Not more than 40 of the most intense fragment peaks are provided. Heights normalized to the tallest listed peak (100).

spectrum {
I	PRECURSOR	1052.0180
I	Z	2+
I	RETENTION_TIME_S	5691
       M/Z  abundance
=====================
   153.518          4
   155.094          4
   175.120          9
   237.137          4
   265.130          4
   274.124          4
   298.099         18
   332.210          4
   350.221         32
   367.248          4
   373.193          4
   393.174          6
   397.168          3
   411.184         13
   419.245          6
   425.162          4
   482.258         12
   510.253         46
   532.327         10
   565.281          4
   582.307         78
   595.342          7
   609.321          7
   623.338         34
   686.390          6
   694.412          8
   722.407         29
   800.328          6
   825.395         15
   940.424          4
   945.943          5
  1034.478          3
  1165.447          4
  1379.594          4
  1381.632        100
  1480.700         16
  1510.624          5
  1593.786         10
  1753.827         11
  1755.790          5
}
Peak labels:
- y1 +R, 175.120
- y4 +PYF, 582.307
- y6 +QD, 825.395
- y7 +D, 940.424
- y11, 1381.632
- y12 +V, 1480.700
- y13 +L, 1593.786
- y14 +C(+57.02), 1753.827
- y15++ +H, 945.943
- b3 +IVH, 350.221
- b4 +C(+57.02), 510.253
- b5 +L, 623.338
- b6 +V, 722.407
- y4-NH3, 565.281
- b3-H2O, 332.210
- a4, 482.258
- a5, 595.342
- a6, 694.412
- int(VH), 237.137
- int(C(+57.02)L), 274.124
- int(HC(+57.02)), 298.099
- int(C(+57.02)LV), 373.193
- int(VHC(+57.02)), 397.168
- int(HC(+57.02)L), 411.184
Possible peptides: {"IVHC(+57.02)LVPC(+57.02)AIDQDPYFR": 0.99}
Mods: carbamidomethylation on C4 and carbamidomethylation on C8 | Chemical formula: C94H143N25O26S2 | Theoretical neutral mass: 2102.0078 Da | Matched intensity: 85% | Organism: Bombyx mori | Observed mass: 2102.021 Da | Residues whose order the peaks leave open: I1-V2, P7-I10, Q12-D13, P14-F16

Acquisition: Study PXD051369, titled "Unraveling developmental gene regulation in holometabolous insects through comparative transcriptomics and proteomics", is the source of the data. The analysed material came from Bombyx mori. Recorded for this sample: material: whole animal; time: egg, freshly laid (white); stage: egg. Digestion of the proteins employed trypsin. Instrument: Orbitrap Exploris 480, HCD.